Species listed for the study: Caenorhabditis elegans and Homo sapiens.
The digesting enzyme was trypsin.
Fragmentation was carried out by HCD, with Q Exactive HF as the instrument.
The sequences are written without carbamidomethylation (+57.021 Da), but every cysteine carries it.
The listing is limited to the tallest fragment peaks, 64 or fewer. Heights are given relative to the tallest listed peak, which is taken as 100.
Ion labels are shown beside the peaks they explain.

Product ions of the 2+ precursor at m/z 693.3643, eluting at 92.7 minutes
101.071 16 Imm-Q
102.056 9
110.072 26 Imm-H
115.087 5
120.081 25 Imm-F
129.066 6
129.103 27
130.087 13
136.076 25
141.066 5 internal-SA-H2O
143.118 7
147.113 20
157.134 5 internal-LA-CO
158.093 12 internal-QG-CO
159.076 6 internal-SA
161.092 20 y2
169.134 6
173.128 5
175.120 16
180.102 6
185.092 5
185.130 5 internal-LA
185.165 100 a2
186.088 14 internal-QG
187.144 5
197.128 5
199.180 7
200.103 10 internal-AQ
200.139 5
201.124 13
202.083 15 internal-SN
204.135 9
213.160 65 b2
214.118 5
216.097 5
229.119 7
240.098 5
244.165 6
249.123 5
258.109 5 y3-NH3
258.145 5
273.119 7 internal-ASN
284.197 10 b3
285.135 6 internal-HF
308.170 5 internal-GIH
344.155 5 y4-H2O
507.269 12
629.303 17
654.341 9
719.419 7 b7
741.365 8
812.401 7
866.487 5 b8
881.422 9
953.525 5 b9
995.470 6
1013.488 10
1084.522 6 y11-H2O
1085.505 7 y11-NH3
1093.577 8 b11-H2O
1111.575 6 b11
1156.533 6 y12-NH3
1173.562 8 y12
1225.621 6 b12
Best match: VLAQGIHFSASNAA
Estimated confidence: secure, 99%
Alternative assignments: none close
Modified residues: none
Elemental formula: C61H96N18O19
Precursor error: +3.0 ppm
Bonds covered: 7 of 13
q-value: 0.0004
Source protein: Vitellogenin-6 (vit-6, P18948)
Organism: Caenorhabditis elegans
Cleavage: one end was not made by the enzyme
Order not shown by the fragments: V1-L2, Q4-H7, A10-S11